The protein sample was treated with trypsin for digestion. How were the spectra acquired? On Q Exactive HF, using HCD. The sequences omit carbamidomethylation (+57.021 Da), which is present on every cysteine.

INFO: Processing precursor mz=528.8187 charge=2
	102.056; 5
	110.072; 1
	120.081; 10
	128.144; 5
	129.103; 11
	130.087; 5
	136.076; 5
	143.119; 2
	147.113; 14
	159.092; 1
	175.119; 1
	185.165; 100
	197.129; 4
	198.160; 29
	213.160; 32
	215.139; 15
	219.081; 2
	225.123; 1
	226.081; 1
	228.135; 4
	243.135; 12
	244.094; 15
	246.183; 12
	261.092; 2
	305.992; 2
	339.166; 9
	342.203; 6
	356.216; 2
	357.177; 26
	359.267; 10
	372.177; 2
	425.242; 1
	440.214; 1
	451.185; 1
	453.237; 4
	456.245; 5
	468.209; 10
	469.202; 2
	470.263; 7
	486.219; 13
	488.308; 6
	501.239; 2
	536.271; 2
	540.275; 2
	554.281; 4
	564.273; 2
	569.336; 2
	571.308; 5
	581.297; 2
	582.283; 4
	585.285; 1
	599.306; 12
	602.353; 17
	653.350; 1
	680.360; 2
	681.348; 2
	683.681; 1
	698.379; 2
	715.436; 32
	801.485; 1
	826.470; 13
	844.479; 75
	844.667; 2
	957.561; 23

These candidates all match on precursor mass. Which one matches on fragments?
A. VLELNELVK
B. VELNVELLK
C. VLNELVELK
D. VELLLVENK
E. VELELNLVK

Which one? A, VLELNELVK.

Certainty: very strong
Ion assignments: 102.056 = imm. E, 129.103 = y(1)-H2O, 130.087 = y(1)-NH3, 147.113 = y(1), 185.165 = a(2), 213.160 = b(2), 215.139 = int(LE-CO), 225.123 = int(LE-H2O), 226.081 = int(NE-H2O), 228.135 = int(LN), 243.135 = int(LE), 244.094 = int(NE), 246.183 = y(2), 339.166 = int(ELN-H2O), 342.203 = b(3), 356.216 = int(LEL), 357.177 = int(ELN), 359.267 = y(3), 456.245 = int(NELV), 470.263 = int(LELN), 486.219 = int(ELNE), 488.308 = y(4), 569.336 = b(5), 602.353 = y(5), 680.360 = b(6)-H2O, 681.348 = b(6)-NH3, 698.379 = b(6), 715.436 = y(6), 826.470 = y(7)-H2O, 844.479 = y(7), 957.561 = y(8)